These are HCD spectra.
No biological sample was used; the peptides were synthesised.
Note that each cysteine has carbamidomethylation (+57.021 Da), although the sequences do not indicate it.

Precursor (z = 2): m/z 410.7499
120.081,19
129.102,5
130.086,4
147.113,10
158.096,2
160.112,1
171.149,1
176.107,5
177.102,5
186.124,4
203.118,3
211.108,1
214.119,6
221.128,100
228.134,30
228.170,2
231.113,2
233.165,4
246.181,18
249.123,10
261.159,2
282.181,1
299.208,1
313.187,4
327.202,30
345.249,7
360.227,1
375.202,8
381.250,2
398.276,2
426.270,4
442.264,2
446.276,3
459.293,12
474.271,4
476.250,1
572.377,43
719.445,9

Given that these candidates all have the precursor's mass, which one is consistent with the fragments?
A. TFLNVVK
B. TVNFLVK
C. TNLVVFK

Answer: A, TFLNVVK. The b and y ion matches total 9 for A, 4 for B and 3 for C.

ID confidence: 0.99
Marked peaks: 147.113 (y1+), 246.181 (y2+), 345.249 (y3+), 459.293 (y4+), 572.377 (y5+), 719.445 (y6+), 360.227 (y6++), 249.123 (b2+), 476.250 (b4+), 129.102 (y1-H2O+), 130.086 (y1-NH3+), 228.170 (y2-H2O+), 442.264 (y4-NH3+), 231.113 (b2-H2O+), 221.128 (a2+), 186.124 (int(NV-CO)), 214.119 (int(NV)), 228.134 (int(LN)), 233.165 (int(FL-CO)), 261.159 (int(FL)), 313.187 (int(NVV)), 327.202 (int(LNV)), 375.202 (int(FLN)), 426.270 (int(LNVV)), 474.271 (int(FLNV)), 120.081 (imm(F))